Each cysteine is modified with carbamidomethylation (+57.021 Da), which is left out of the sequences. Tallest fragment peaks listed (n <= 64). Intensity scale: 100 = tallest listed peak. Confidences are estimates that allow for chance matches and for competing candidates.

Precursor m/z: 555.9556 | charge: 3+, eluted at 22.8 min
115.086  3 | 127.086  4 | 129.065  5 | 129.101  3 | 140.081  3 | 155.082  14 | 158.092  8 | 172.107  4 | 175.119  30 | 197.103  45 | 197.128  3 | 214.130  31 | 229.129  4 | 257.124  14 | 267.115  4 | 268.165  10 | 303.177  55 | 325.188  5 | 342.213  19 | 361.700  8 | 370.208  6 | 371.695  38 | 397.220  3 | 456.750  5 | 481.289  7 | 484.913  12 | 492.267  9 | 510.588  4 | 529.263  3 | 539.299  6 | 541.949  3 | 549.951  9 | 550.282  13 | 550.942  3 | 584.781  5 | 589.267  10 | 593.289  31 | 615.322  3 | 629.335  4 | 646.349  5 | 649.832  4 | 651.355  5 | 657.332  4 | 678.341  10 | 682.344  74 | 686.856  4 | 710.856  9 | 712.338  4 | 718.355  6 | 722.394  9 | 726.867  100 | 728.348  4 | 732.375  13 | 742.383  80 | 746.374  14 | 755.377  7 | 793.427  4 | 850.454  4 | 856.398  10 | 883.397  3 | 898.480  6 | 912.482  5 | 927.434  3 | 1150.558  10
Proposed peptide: GRPGLP[Oxidation]GAAGARGNDGAR
Posterior probability: 0.75
Precursor neutral mass: 1664.845 Da
Ions assigned: internal PG-CO (127.086), internal GA (129.065), internal PG (155.082), y1-NH3 (158.092), y1 (175.119), b2-NH3 (197.103), b2 (214.130), y2-NH3 (229.129), internal GAAG (257.124), internal PGL (268.165), y3 (303.177), b8++ (361.700), b9++ (397.220), b5 (481.289), y16+++ (484.913), b12++ (539.299), precursor-H2O+++ (549.951), precursor-NH3+++ (550.282), y13-NH3++ (584.781), y6 (589.267), y13++ (593.289), y14++ (649.832), b7 (651.355), y15++ (678.341), b15++ (682.344), b16++ (710.856), y16-NH3++ (718.355), b8 (722.394), y16++ (726.867), y7-NH3 (728.348), b17++ (746.374), b9 (793.427), b10 (850.454), y9-NH3 (856.398), y10-NH3 (927.434)

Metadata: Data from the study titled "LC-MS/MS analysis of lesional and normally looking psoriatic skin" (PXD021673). The specimen is from Homo sapiens. Recorded for this sample: material: healthy skin; clinical group: healthy volunteer. Proteolytic enzyme: trypsin. Acquisition: HCD on Q Exactive.